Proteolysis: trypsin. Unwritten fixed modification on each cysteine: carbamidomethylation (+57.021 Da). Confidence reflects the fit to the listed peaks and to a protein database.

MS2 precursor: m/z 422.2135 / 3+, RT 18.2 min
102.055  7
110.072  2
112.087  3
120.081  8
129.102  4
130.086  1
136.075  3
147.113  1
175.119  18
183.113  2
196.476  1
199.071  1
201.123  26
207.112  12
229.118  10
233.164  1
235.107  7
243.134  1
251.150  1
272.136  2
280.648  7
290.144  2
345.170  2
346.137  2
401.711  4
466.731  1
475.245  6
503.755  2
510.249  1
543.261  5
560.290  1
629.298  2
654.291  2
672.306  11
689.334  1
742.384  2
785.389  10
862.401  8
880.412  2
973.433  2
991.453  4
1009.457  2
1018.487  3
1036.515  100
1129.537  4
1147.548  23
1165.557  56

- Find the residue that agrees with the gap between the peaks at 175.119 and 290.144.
  gap=115.025; residue=aspartate (D); residue mass=115.027

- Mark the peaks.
  y1 +R 175.119 | y2 +D 290.144 | y4 +NR 560.290 | y4²⁺ 280.648 | y5 +E 689.334 | y5²⁺ 345.170 | y6²⁺ +L 401.711 | y7²⁺ +F 475.245 | y8 +S 1036.515 | y9 +E 1165.557 | b2 +VE 229.118 | y2-H2O 272.136 | y4-NH3 543.261 | y5-NH3 672.306 | y6-NH3 785.389 | y7-NH3²⁺ 466.731 | y8-NH3²⁺ 510.249 | y9-H2O 1147.548 | a2 201.123 | int(SF-CO) 207.112 | int(SF) 235.107 | int(LE) 243.134 | imm(E) 102.055 | imm(R-NH3) 112.087 | imm(F) 120.081

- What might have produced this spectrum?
  1. VESFLENRDR, 99%

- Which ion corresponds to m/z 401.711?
  The signal at m/z 401.711 corresponds to y6²⁺, namely the last 6 residues (LENRDR), charge 2+.

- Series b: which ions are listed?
  b2.

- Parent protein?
  Pre-mRNA-splicing factor (SMACR_02141, A0A8S8ZTB4), residues 899 to 908.

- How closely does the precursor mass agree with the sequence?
  Computed m/z 422.2142, giving -1.7 ppm error.